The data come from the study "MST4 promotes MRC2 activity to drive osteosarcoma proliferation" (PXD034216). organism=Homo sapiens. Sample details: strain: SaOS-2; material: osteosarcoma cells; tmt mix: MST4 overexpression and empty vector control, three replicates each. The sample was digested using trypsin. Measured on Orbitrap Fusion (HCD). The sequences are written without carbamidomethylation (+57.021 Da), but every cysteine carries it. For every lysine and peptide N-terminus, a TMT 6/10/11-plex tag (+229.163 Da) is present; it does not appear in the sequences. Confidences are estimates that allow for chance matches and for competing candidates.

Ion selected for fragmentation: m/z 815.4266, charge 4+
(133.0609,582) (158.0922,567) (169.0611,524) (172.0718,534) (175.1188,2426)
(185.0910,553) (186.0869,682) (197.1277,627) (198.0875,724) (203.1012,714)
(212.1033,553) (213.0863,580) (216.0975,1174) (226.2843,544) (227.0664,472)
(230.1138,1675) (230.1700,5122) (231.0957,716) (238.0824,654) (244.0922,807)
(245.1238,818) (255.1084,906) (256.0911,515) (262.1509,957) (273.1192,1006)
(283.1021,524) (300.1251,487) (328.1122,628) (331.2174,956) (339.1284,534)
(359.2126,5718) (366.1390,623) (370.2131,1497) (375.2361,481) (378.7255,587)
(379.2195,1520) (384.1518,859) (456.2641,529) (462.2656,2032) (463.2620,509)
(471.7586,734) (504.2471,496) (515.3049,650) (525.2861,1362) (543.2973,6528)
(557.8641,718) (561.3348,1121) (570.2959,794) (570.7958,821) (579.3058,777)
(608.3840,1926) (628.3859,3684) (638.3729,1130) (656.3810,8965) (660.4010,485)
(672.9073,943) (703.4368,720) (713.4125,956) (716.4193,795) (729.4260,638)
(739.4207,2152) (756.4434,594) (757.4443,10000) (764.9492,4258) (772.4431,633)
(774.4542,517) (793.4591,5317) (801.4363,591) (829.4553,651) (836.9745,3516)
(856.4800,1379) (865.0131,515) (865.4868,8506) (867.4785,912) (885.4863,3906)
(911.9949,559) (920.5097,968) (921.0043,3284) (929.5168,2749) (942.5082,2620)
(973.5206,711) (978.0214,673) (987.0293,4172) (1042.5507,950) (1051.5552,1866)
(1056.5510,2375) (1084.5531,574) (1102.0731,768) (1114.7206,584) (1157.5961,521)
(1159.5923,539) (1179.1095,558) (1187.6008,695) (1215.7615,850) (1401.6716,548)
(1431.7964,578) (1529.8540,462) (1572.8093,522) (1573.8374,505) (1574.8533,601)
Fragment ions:
mz,ion
175.1188,y1 +R
262.1509,y2 +S
375.2361,y3 +I
462.2656,y4 +S
561.3348,y5 +V
660.4010,y6 +V
1114.7206,y8 +KP
557.8641,y8^2
1215.7615,y9 +T
608.3840,y9^2
672.9073,y10^2 +E
716.4193,y11^2 +S
764.9492,y12^2 +P
793.4591,y13^2 +G
836.9745,y14^2 +S
865.4868,y15^2 +G
929.5168,y16^2 +Q
987.0293,y17^2 +D
1051.5552,y18^2 +E
1102.0731,y19^2 +T
1187.6008,y21^2 +GN
359.2126,b1 +E
456.2641,b2 +P
543.2973,b3 +S
656.3810,b4 +I
885.4863,b6 +TQ
942.5082,b7 +G
1056.5510,b8 +N
1157.5961,b9 +T
1401.6716,b11 +ED
158.0922,y1-NH3
245.1238,y2-NH3
756.4434,y12-NH3^2
856.4800,y15-H2O^2
920.5097,y16-H2O^2
921.0043,y16-NH3^2
978.0214,y17-H2O^2
1042.5507,y18-H2O^2
525.2861,b3-H2O
638.3729,b4-H2O
739.4207,b5-H2O
867.4785,b6-H2O
331.2174,a1
515.3049,a3
628.3859,a4
172.0718,int(GN)
185.0910,int(PS)
186.0869,int(QG)
197.1277,int(PV)
198.0875,int(NT-H2O)
203.1012,int(TE-CO)
212.1033,int(TQ-H2O)
213.0863,int(TE-H2O)
216.0975,int(NT)
230.1138,int(TQ)
231.0957,int(TE)
244.0922,int(DQ)
255.1084,int(GNT-H2O)
273.1192,int(GNT)
772.4431,int(PSETK)
230.1700,whole tag
Best candidate: EPSITQGNTEDQGSGPSETKPVVSISR - confident
Modifications: only the fixed ones; Monoisotopic mass: 3257.6781 Da; Precursor error: -0.3 ppm; From protein: Conserved oligomeric Golgi complex subunit 2 (COG2, Q14746); Protein's organism: Homo sapiens